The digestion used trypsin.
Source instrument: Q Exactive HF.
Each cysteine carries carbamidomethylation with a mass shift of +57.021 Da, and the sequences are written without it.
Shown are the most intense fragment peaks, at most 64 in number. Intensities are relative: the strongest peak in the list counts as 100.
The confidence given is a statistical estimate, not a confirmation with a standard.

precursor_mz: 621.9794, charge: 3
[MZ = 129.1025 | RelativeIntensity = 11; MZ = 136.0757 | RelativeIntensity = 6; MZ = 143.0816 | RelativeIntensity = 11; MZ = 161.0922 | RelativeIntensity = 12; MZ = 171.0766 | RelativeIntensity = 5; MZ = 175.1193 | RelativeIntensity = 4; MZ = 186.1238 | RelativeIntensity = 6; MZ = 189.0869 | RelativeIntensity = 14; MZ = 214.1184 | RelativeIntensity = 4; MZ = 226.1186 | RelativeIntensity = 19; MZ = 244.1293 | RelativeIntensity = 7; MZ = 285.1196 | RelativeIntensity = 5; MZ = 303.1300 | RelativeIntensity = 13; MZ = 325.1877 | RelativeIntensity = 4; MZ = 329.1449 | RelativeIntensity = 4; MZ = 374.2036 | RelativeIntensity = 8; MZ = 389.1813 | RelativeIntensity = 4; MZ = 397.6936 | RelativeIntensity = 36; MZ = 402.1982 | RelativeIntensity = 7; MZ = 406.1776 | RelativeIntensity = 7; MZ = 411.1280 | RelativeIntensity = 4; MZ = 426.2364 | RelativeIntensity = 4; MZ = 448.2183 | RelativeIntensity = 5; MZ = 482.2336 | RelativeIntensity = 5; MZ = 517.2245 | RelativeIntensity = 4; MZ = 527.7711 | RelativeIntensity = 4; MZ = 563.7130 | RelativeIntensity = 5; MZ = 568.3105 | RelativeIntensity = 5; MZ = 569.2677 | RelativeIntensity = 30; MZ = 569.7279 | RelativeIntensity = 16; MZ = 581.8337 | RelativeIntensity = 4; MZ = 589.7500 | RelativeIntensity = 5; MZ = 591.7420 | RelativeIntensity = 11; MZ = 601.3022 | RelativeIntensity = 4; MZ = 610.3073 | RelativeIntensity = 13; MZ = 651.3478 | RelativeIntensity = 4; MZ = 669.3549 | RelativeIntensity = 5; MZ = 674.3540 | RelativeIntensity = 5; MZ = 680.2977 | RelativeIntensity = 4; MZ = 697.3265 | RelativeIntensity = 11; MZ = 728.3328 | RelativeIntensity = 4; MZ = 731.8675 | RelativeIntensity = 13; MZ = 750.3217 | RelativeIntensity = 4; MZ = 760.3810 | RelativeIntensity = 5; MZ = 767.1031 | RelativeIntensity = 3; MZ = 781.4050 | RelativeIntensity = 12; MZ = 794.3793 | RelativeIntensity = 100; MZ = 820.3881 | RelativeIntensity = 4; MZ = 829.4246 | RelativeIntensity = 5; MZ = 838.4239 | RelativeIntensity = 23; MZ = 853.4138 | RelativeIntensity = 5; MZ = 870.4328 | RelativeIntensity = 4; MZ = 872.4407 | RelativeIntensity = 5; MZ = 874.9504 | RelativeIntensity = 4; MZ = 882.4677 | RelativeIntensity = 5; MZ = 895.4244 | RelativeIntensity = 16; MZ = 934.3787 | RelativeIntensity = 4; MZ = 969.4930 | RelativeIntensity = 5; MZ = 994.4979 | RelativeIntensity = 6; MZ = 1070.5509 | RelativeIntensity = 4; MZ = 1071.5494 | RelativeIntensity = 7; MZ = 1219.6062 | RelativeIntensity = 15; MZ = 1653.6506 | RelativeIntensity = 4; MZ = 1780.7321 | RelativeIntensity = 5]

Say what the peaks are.
- y1, 175.12
- y4, 482.23
- y5, 569.27
- y6, 697.33
- y7, 794.38
- y7(2+), 397.69
- y8, 895.42
- y8(2+), 448.22
- y9, 994.50
- y11, 1219.61
- y11(2+), 610.31
- y12(2+), 674.35
- y13(2+), 731.87
- y14(2+), 781.41
- y15(2+), 838.42
- b2, 189.09
- b3, 303.13
- b4, 402.20
- b5, 517.22
- b8, 870.43
- b9, 969.49
- b10, 1070.55
- y6-17, 680.30
- y7-17(2+), 389.18
- y11-18(2+), 601.30
- y15-18(2+), 829.42
- b2-18, 171.08
- b3-18, 285.12
- a2, 161.09
- a4, 374.20
- internal NV-28, 186.12
- internal NV, 214.12
- internal PQ, 226.12
- internal DK, 244.13
- internal PQV, 325.19
- internal NVD, 329.14
- internal PQVT, 426.24
- internal PQVTPQ, 651.35
- Y immonium, 136.08

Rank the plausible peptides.
STNVDKPQVTPQSGSYR 0.99

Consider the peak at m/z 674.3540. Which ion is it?
m/z 674.3540 is labelled y12(2+), which refers to the last 12 residues (KPQVTPQSGSYR), charge 2+.

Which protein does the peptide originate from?
Cell wall hydrolase (NAB2_3456, A0AAW3RB42, Lactiplantibacillus plantarum), residues 634 to 650; number of other genes with the same peptide: 3.

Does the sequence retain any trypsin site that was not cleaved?
Missed cleavages: none.